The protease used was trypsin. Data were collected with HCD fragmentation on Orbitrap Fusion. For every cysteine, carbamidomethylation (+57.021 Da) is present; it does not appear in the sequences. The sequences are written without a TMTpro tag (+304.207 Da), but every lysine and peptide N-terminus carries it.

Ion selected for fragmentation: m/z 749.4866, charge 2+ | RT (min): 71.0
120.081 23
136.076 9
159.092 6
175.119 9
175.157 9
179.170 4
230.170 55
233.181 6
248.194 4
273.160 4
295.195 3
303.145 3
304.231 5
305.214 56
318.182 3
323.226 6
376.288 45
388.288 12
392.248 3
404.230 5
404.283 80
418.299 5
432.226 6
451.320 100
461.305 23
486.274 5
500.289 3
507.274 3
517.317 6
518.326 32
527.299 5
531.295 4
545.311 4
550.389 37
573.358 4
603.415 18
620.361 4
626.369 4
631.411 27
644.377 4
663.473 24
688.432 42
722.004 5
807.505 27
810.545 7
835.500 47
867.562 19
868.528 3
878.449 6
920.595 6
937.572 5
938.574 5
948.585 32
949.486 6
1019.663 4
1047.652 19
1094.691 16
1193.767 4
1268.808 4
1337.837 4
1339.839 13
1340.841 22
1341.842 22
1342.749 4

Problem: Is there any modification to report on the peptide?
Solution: The answer is no.

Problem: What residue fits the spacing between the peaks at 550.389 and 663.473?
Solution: The gap comes to 113.084. The residue that fits is leucine or isoleucine (L/I), residue mass 113.084.

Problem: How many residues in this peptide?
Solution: Its length is 9 residues.

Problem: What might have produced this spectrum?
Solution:
- VGGLGFLVK (confidence 99%)

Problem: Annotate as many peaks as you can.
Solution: [(120.081, "imm(F)"), (305.214, "cleaved tag"), (318.182, "internal LGF"), (376.288, "a1"), (404.283, "b1"), (451.320, "y1"), (461.305, "b2"), (518.326, "b3"), (550.389, "y2"), (603.415, "a4"), (631.411, "b4"), (663.473, "y3"), (688.432, "b5"), (807.505, "a6"), (810.545, "y4"), (835.500, "b6"), (867.562, "y5"), (920.595, "a7"), (948.585, "b7"), (1019.663, "a8"), (1047.652, "b8"), (1094.691, "y8")]

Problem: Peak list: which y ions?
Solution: y1, y2, y3, y4, y5 and y8.